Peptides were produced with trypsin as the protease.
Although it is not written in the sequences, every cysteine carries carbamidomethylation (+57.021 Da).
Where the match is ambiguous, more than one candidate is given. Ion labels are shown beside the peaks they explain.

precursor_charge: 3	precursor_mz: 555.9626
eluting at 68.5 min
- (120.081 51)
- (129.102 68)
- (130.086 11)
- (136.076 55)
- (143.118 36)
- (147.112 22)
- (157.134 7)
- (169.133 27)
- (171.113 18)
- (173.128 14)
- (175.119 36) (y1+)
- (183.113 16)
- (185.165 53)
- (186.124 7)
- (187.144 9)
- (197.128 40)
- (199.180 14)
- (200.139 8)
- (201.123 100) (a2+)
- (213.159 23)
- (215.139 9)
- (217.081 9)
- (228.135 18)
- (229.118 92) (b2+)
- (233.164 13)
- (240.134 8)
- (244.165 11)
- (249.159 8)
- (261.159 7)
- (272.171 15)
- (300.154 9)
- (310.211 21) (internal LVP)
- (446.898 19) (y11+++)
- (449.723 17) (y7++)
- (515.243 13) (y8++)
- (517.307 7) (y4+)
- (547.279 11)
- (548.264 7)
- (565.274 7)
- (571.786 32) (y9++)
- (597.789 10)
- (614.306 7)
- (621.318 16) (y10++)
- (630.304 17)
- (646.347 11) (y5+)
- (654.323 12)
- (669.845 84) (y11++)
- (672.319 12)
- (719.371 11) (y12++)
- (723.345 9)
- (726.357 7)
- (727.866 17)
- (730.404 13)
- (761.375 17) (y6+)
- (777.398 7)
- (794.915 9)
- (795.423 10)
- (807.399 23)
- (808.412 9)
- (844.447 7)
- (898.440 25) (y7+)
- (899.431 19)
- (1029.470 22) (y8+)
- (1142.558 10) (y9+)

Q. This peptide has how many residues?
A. Number of residues: 14.

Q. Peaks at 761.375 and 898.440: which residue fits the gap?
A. Observed 137.065, residue mass 137.059, matched to histidine (H).

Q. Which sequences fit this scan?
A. DLVPVIMHDEKVDR (0.90)